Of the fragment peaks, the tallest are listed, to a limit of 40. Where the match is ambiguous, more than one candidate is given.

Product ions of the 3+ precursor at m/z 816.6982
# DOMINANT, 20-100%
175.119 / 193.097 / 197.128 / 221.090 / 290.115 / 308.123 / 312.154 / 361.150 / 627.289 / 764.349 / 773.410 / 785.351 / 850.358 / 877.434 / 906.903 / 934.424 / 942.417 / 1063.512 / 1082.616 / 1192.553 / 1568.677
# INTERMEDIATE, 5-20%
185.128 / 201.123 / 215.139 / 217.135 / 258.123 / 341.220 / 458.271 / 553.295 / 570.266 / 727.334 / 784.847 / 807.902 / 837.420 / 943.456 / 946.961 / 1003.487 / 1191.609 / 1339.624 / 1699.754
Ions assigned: 175.119 is y1, 570.266 is y4, 627.289 is y5, 764.349 is y6, 877.434 is y7, 1063.512 is y8, 1192.553 is y9, 1339.624 is y10, 727.334 is y11++, 1568.677 is y12, 784.847 is y12++, 1699.754 is y13, 850.358 is y13++, 906.903 is y14++, 942.417 is y15++, 221.090 is b2, 308.123 is b3, 290.115 is b3-H2O, 361.150 is b4-H2O, 193.097 is a2, 185.128 is AL internal, 258.123 is AW internal, 785.351 is y12++ iso1
Call: GYSAWALMDNFEWLHGYTMR
Certainty: 0.99
PTMs: none | Elemental formula: C113H154N28O30S2 | Error: -4.1 ppm | Precursor neutral mass: 2447.073 Da | Order not shown by the fragments: G1-Y2, A4-W5, Y17-M19

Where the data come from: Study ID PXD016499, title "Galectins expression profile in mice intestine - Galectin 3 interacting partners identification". Sample species: Mus musculus. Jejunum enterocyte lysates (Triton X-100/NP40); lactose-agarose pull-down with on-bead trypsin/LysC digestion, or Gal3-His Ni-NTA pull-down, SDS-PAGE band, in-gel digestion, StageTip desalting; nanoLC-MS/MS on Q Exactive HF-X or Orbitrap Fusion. Recorded for this sample: strain: C57BL/6; material: jejunum enterocytes. Proteolysis: trypsin. Peptide fragmentation: HCD.